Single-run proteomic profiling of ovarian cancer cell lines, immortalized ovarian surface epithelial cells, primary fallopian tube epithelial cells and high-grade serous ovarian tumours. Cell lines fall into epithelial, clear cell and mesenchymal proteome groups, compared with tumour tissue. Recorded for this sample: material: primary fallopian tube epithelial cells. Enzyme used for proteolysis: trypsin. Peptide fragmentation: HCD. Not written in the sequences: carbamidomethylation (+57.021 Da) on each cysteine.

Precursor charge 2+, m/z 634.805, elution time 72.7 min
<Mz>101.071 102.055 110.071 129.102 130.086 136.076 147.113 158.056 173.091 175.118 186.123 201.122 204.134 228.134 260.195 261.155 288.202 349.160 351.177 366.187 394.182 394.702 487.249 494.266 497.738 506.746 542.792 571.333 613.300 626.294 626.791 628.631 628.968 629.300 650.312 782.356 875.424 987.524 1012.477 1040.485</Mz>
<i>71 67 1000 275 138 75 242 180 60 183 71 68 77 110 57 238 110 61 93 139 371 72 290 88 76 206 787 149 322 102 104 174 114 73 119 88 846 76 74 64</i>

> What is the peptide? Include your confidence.
[+43.0058]-NVHPQYPEGGK
ID confidence: firm

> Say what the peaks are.
  110.071 imm(H)
  875.424 y8
  394.182 b3
  487.249 y5
  129.102 y1-H2O
  147.113 y1
  261.155 y3
  506.746 y9++
  158.056 b1
  366.187 a3
  130.086 y1-NH3
  650.312 y6
  626.791 p-NH3++ 13C
  626.294 p-NH3++
  782.356 b6
  204.134 y2
  497.738 y9-H2O++
  136.076 imm(Y)
  1012.477 y9
  101.071 imm(Q)
  186.123 y2-H2O
  102.055 imm(E)